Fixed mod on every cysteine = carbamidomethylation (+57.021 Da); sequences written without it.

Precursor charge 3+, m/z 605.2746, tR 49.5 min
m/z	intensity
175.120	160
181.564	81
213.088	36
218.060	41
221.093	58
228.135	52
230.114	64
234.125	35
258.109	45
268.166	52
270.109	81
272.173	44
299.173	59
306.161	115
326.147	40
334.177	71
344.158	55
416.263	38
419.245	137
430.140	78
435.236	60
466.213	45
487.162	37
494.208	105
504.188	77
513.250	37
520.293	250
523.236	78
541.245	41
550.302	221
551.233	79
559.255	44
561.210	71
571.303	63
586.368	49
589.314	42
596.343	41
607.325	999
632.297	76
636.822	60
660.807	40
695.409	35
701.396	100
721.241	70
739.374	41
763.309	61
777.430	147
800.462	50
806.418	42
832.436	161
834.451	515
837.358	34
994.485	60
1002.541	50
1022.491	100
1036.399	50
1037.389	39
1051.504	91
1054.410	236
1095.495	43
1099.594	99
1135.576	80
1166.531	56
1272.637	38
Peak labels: y1 +R 175.120, y2 +M 306.161, y3 +L 419.245, y4 +T 520.293, y5 +S 607.325, y6 +K(+42.01) 777.430, y7 +G 834.451, y8 +C 994.485, y9 +G 1051.504, y10 +N(+0.98) 1166.531, y11 2+ +P 632.297, y12 2+ +G 660.807, b2 +YG 221.093, b3 +I 334.177, b4 +C 494.208, b5 +G 551.233, b7 +PN(+0.98) 763.309, b10 +GCG 1037.389, y5-H2O 589.314, a4 466.213, a5 523.236, int. PN(+0.98) 213.088, int. CG 218.060, int. GK(+42.01) 228.135, int. GPN(+0.98) 270.109, int. CGPN(+0.98) 430.140, int. PN(+0.98)GCG 487.162
Top hit: YGICGPN(+0.98)GCGK(+42.01)STLMR 90%
Modified residues: deamidation on N7 and acetylation on K11 | Formula: C74H120N22O25S3 | Precursor error: +3.4 ppm | Protein: Elongation factor 3A (YEF3, P16521) | Taxon: Saccharomyces cerevisiae | Residues whose order the peaks leave open: Y1-G2

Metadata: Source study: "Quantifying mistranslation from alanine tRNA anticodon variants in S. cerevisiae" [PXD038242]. Origin (species): Saccharomyces cerevisiae. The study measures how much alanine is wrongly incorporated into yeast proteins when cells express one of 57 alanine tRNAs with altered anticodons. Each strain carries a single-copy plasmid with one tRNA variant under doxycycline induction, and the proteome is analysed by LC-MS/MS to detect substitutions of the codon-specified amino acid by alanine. Recorded for this sample: material: cells; medium: medium lacking leucine and uracil. Enzyme used for proteolysis: trypsin. Instrument: Orbitrap Eclipse; fragmentation: HCD.